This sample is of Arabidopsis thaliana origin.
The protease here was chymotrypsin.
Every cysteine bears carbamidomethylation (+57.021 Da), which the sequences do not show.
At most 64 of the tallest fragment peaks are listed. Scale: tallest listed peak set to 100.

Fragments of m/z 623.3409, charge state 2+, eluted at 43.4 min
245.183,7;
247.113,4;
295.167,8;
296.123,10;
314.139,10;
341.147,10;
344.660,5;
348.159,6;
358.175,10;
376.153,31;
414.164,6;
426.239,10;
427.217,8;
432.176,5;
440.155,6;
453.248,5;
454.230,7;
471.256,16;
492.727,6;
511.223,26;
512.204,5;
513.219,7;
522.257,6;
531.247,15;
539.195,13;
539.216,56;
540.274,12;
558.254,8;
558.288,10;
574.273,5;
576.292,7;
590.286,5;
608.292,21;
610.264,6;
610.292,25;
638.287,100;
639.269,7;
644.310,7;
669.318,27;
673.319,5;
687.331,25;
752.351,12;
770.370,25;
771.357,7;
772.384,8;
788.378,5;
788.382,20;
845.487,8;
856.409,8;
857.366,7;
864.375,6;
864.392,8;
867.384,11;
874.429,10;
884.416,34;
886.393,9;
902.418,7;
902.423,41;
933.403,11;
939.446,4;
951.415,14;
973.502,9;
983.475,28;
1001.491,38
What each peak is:
245.183,y2
358.175,b3
471.256,b4
558.288,b5
687.331,b6
788.378,b7
902.423,b8
1001.491,b9
341.147,b3-NH3
453.248,b4-H2O
454.230,b4-NH3
540.274,b5-H2O
669.318,b6-H2O
770.370,b7-H2O
771.357,b7-NH3
884.416,b8-H2O
983.475,b9-H2O
874.429,a8
Likeliest peptide: QTQISETNVIL
Match probability: 0.99
PTMs: none
Share of listed intensity explained: 35%
Residues whose order the peaks leave open: Q1-Q3